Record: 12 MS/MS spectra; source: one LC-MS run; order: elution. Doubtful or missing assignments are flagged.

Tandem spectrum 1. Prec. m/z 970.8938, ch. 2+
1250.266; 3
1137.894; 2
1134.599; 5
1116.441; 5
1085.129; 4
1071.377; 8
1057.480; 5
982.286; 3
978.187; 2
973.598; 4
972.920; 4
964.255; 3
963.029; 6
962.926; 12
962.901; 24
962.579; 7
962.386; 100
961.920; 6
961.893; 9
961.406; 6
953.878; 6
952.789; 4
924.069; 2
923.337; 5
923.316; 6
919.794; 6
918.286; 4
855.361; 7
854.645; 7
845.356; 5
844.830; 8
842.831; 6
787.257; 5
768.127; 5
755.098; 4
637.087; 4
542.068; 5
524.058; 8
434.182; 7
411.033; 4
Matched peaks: none
Best candidate: no peptide assigned

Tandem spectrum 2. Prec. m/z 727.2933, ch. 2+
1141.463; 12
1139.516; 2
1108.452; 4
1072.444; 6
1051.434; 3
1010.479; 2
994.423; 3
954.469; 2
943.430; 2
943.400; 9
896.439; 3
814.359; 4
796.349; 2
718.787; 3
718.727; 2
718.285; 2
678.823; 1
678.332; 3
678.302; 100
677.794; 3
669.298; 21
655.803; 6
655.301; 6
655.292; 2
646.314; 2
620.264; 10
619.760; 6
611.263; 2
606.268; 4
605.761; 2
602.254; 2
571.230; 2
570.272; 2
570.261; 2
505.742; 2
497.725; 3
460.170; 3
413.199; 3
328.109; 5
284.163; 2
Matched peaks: none
Best candidate: no reliable match

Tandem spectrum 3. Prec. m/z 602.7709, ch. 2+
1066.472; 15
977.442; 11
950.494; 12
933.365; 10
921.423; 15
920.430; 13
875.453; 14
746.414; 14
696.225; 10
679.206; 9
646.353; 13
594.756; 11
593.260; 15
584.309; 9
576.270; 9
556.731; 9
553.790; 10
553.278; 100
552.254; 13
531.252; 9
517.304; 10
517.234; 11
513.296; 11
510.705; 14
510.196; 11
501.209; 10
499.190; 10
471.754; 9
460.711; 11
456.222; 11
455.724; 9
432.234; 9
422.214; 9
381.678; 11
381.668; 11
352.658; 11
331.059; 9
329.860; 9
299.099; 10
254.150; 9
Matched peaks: none
Best candidate: no peptide assigned

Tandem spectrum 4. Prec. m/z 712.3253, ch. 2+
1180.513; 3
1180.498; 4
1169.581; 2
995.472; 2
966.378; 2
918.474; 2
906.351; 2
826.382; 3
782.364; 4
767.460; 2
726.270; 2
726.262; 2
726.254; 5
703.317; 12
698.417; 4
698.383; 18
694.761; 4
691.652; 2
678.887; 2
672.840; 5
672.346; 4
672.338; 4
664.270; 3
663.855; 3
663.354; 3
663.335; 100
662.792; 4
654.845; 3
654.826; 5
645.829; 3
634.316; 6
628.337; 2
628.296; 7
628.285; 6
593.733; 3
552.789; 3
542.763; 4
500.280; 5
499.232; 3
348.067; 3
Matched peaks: none
Best candidate: no reliable match

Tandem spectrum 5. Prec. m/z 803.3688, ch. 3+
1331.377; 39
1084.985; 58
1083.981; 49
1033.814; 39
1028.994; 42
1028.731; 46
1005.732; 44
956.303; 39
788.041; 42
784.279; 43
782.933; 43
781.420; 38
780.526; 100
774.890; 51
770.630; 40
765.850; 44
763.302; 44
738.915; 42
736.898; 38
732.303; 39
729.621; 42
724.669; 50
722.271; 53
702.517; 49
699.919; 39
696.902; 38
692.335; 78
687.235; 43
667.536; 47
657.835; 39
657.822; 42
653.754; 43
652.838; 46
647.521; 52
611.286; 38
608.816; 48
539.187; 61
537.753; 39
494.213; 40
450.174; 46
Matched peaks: none
Best candidate: no confident match

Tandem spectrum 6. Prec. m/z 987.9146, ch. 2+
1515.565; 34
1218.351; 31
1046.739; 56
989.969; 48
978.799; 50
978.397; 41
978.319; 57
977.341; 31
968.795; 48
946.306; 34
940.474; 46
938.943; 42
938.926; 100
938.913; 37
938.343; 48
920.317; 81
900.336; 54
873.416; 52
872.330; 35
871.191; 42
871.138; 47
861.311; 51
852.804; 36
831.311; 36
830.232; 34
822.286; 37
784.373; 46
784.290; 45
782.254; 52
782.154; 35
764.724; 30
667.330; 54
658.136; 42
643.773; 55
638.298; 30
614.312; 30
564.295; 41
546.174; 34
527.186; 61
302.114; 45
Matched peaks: none
Best candidate: no reliable match

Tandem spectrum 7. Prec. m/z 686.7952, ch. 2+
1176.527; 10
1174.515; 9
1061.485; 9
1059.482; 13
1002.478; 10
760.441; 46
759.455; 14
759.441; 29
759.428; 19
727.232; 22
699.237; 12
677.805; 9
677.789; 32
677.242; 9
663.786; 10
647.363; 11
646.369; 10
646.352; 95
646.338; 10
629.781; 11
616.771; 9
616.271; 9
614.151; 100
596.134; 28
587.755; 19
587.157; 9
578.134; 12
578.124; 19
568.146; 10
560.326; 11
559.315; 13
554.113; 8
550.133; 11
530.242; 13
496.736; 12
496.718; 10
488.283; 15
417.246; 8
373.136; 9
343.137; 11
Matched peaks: none
Best candidate: no reliable match

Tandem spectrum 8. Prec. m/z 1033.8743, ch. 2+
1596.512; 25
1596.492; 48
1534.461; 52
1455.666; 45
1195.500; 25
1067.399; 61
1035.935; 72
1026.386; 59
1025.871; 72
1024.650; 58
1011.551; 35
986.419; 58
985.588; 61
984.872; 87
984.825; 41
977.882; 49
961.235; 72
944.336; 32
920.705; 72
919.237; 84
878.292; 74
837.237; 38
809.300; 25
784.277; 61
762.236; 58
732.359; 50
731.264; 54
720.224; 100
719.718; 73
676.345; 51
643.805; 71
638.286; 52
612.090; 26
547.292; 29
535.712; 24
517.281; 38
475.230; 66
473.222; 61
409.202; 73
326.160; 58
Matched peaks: y4 473.22; y6 +KM 732.36; b7 809.30; parent-H3PO4++ 984.87
Best candidate: FSEDSQDS(+79.97)DDEKMPDLE
Chance of being right: 55%

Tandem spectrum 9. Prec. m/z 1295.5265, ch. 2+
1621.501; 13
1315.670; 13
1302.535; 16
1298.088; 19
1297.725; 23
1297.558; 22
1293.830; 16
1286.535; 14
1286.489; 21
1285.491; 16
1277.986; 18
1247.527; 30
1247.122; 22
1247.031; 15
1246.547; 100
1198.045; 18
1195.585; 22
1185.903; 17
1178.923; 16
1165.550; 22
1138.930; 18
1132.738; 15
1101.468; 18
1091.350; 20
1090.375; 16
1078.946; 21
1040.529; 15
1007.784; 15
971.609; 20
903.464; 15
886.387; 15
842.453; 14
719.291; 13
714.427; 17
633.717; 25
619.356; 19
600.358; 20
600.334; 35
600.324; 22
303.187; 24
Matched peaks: none
Best candidate: no confident match

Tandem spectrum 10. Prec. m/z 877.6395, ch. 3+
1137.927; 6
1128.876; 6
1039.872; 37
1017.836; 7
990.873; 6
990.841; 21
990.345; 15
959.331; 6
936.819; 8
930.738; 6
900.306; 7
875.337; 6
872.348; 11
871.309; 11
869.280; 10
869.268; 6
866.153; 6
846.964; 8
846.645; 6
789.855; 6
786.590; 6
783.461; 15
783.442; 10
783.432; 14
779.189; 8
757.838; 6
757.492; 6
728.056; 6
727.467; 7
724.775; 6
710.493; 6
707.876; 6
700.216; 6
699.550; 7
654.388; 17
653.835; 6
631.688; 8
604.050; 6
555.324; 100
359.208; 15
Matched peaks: none
Best candidate: unidentified

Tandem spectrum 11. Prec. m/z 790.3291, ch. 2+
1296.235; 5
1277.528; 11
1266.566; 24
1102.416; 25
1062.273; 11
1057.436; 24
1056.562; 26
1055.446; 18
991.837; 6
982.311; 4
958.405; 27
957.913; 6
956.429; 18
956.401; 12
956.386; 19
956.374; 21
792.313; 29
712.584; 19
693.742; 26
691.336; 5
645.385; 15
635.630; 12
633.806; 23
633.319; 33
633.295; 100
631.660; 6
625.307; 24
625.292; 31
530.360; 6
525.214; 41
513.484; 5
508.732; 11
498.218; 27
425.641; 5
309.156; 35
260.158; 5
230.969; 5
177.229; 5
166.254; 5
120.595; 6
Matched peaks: y7 956.37; y8 +V 1055.45; y10++ +PI 633.30; b4 525.21
Best candidate: Y(+79.97)APIVSFEEC(+57.02)ER
Chance of being right: 35%

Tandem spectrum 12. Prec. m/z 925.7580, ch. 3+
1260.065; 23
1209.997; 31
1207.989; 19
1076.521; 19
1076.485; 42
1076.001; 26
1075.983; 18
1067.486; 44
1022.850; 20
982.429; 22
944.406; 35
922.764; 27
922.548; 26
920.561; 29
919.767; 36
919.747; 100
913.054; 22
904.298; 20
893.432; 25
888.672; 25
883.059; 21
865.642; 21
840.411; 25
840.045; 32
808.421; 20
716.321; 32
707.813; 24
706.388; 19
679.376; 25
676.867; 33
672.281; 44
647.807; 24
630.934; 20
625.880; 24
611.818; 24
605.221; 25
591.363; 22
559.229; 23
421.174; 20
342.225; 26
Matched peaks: none
Best candidate: not identified

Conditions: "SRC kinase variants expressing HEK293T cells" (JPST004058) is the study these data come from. Organism: Homo sapiens. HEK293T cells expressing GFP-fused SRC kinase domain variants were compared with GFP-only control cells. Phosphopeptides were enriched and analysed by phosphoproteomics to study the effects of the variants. Recorded for this sample: strain: HEK293T; material: cell lysate; extract: TiO2 phosphopeptide enrichment. The protease here was trypsin.